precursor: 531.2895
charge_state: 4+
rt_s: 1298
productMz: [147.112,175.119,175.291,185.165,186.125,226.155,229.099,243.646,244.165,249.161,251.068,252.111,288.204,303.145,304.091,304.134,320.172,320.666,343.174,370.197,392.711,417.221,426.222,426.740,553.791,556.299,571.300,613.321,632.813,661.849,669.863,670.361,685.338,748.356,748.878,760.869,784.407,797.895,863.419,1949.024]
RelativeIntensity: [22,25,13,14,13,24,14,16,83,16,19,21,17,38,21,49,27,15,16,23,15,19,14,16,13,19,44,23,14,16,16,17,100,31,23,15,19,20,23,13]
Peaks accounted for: 147.112 y(1), 226.155 y(2)-H2O, 244.165 y(2), 303.145 b(2)-NH3, 320.172 b(2), 343.174 b(6)²⁺, 392.711 b(7)²⁺, 417.221 b(3), 556.299 y(9)²⁺, 571.300 b(5), 613.321 y(10)²⁺, 669.863 y(11)²⁺, 670.361 y(11)²⁺+i, 685.338 b(6), 760.869 b(13)-NH3²⁺, 784.407 b(7)
Assignment: YRPPGNVINHFQNNVKPK - very high, 99%
PTMs: none | Formula: C96H148N30O25 | Theoretical neutral mass: 2121.1232 Da | Explained intensity: 52% | Cleavages seen: 9 of 17

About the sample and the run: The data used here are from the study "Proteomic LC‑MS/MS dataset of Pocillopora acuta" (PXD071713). This sample is of Pocillopora acuta origin. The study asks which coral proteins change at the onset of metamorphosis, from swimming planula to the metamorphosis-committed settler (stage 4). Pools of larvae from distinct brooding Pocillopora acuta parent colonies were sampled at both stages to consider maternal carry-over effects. Recorded for this sample: material: whole larvae (pool of 10); time: stage 4 settler. Peptides were generated by digestion with trypsin. Recorded with HCD fragmentation (instrument: Q Exactive HF).